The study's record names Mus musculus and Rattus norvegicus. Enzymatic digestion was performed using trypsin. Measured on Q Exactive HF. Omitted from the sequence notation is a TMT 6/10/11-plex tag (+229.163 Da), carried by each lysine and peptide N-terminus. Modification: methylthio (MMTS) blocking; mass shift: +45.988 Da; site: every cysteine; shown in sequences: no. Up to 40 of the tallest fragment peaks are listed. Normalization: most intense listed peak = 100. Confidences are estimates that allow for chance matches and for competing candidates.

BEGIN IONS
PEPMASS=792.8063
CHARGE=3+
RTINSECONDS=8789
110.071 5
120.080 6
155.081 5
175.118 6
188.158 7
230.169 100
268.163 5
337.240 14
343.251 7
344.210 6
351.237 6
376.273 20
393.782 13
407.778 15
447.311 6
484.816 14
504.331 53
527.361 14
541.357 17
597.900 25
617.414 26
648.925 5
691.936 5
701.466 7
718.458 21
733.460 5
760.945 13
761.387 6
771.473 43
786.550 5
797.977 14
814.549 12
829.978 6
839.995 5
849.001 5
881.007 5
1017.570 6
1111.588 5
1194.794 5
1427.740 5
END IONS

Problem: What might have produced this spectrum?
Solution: NKLPGLITSM(+15.99)ETIGAK (confident, 99%)

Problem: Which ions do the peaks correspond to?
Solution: 155.081 is internal PG | 230.169 is intact tag | 268.163 is internal LPG | 344.210 is b1 | 351.237 is b2(2+) | 376.273 is y1 | 407.778 is b3(2+) | 447.311 is y2 | 484.816 is b5(2+) | 504.331 is y3 | 541.357 is b6(2+) | 597.900 is b7(2+) | 617.414 is y4 | 691.936 is b9(2+) | 701.466 is b2 | 718.458 is y5 | 771.473 is precursor-CH4SO(3+) | 786.550 is a3 | 814.549 is b3 | 829.978 is b11(2+) | 1017.570 is y8-CH4SO | 1194.794 is b7